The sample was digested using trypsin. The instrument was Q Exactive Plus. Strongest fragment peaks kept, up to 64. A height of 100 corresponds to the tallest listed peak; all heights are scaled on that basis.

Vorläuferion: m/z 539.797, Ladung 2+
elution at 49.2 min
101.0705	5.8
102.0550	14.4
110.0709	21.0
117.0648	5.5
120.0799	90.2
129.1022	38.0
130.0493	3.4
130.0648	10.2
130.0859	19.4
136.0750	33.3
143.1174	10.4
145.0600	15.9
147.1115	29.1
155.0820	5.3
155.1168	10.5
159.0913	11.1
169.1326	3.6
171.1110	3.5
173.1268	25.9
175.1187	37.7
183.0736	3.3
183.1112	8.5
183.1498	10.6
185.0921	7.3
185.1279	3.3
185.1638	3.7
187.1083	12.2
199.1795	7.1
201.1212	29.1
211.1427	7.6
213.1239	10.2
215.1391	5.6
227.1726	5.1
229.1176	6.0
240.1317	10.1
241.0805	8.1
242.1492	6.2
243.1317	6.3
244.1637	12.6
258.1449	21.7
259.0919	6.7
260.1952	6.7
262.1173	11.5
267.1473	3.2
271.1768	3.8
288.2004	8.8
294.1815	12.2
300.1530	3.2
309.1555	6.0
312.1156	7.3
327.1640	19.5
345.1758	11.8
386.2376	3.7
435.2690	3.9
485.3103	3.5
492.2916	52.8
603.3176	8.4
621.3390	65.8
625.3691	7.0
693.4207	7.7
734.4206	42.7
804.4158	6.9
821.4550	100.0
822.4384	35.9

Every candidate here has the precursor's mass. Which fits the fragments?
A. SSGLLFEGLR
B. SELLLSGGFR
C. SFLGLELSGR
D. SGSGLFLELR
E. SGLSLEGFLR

SGLSLEGFLR (E).

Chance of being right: 99%
Fragment ions: 821.4550 y7, 120.0799 Imm-F, 621.3390 y5, 492.2916 y4, 734.4206 y6, 175.1187 y1, 201.1212 LS internal, 173.1268 LS-CO internal, 258.1449 b3, 327.1640 b4-H2O, 145.0600 b2, 102.0550 Imm-E, 345.1758 b4, 143.1174 GL-CO internal, 240.1317 b3-H2O, 288.2004 y2, 183.1112 LS-H2O internal, 603.3176 y5-H2O, 804.4158 y7-NH3, 243.1317 LE internal, 215.1391 LE-CO internal, 117.0648 a2, 435.2690 y3, 271.1768 y2-NH3, 171.1110 GL internal, 300.1530 LEG internal